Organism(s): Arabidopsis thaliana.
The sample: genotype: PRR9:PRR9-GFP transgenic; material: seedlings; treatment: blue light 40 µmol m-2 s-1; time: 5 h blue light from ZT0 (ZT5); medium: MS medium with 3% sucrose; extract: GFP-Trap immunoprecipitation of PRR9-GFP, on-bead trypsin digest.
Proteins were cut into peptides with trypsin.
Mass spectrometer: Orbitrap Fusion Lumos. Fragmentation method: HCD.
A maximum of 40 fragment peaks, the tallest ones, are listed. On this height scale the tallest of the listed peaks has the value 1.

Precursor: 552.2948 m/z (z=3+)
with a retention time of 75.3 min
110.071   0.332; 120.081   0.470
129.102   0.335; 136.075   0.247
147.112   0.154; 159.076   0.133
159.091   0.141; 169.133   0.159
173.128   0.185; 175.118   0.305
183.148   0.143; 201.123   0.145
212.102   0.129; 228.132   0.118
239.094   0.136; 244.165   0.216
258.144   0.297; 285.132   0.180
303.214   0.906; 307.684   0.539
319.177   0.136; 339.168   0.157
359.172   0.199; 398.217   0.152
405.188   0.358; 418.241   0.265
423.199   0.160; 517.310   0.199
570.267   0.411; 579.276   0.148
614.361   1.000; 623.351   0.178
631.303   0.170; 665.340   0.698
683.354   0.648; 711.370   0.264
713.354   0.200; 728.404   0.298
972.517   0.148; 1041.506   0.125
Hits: {"(+57.02)-EVHFLPFNPVDKR": 0.50, "EVH(+57.02)FLPFNPVDKR": 0.20}
Assignments under the best match:
y5	614.361
y2	303.214
b5-H2O	665.340
b5	683.354
y5^2+	307.684
F immonium	120.081
b4	570.267
b3-H2O	405.188
H immonium	110.071
y1	175.118
y6	728.404
a2	258.144
y3	418.241
y6-NH3	711.370
y4	517.310
internal PFN	359.172
internal HF	285.132
b3	423.199
internal HFL	398.217
y8	972.517
a1	159.076
b3^2+	212.102
b8	1041.506